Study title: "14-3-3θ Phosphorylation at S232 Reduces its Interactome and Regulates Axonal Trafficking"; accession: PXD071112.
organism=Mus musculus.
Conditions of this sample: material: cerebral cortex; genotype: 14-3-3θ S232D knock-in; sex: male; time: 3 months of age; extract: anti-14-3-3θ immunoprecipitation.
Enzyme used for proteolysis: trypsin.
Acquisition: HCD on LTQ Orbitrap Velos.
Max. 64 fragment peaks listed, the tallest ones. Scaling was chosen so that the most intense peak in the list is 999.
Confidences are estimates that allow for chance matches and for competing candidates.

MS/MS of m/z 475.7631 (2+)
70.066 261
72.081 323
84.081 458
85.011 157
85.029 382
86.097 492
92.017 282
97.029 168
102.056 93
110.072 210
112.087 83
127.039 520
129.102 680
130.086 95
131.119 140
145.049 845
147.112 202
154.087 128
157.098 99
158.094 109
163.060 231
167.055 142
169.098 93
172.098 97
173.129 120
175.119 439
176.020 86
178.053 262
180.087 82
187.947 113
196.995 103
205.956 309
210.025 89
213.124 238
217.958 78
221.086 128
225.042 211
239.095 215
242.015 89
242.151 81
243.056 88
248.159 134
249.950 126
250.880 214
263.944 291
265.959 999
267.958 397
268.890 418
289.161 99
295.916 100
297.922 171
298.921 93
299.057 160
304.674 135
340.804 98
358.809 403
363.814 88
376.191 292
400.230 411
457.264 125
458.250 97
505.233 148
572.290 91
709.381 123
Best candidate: IQTAHPAGR
ID confidence: 80%
Next best: other (20%)
Precursor neutral mass: 949.512 Da
Fragment annotation:
70.066 261 immonium P
72.081 323 unknown
84.081 458 unknown
85.011 157 unknown
85.029 382 unknown
86.097 492 immonium L/I
92.017 282 unknown
97.029 168 unknown
102.056 93 unknown
110.072 210 immonium H
112.087 83 immonium R-NH3
127.039 520 unknown
129.102 680 unknown
130.086 95 unknown
131.119 140 unknown
145.049 845 unknown
147.112 202 unknown
154.087 128 unknown
157.098 99 unknown
158.094 109 y1-NH3
163.060 231 unknown
167.055 142 unknown
169.098 93 unknown
172.098 97 unknown
173.129 120 unknown
175.119 439 y1
176.020 86 unknown
178.053 262 unknown
180.087 82 unknown
187.947 113 unknown
196.995 103 unknown
205.956 309 unknown
210.025 89 unknown
213.124 238 unknown
217.958 78 unknown
221.086 128 unknown
225.042 211 unknown
239.095 215 unknown
242.015 89 unknown
242.151 81 b2
243.056 88 unknown
248.159 134 unknown
249.950 126 unknown
250.880 214 unknown
263.944 291 unknown
265.959 999 unknown
267.958 397 unknown
268.890 418 unknown
289.161 99 unknown
295.916 100 unknown
297.922 171 unknown
298.921 93 unknown
299.057 160 unknown
304.674 135 unknown
340.804 98 unknown
358.809 403 unknown
363.814 88 unknown
376.191 292 unknown
400.230 411 y4
457.264 125 unknown
458.250 97 unknown
505.233 148 unknown
572.290 91 unknown
709.381 123 y7